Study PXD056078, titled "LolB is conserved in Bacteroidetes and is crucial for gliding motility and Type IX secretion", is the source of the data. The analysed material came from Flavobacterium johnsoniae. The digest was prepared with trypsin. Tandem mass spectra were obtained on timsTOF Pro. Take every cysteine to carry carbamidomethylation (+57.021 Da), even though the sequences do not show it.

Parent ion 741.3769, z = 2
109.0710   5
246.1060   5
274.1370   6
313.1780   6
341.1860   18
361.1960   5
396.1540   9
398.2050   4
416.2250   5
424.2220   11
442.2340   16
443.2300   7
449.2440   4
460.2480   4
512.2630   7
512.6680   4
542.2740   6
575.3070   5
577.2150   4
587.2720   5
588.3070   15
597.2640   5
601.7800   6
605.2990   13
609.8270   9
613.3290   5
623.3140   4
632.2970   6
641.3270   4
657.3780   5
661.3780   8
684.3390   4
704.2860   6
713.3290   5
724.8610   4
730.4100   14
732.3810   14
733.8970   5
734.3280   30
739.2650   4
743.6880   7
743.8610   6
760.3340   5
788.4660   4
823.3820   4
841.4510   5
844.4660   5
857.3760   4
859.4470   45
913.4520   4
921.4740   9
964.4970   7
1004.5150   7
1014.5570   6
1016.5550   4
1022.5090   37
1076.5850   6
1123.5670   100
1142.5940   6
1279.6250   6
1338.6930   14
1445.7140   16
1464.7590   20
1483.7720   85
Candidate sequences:
1) SGTLTYEAADQVVK [90%]
Modifications: none
Chemical formula: C64H104N16O24
Theoretical neutral mass: 1480.7409 Da
Precursor error: -1.1 ppm
Explained intensity: 45%
Cleavages seen: 6 of 13
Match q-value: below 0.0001
From protein: Succinate--CoA ligase [ADP-forming] subunit alpha (sucD, A0A1J7CGN8)
Organism: Flavobacterium johnsoniae
Peak labels:
730.4100 y7
859.4470 y8
1022.5090 y9
1123.5670 y10
246.1060 b3
460.2480 b5
623.3140 b6
823.3820 b8
841.4510 y8-H2O
1004.5150 y9-H2O
609.8270 y11-H2O++
341.1860 b4-H2O
442.2340 b5-H2O
605.2990 b6-H2O
734.3280 b7-H2O
732.3810 precursor-H2O++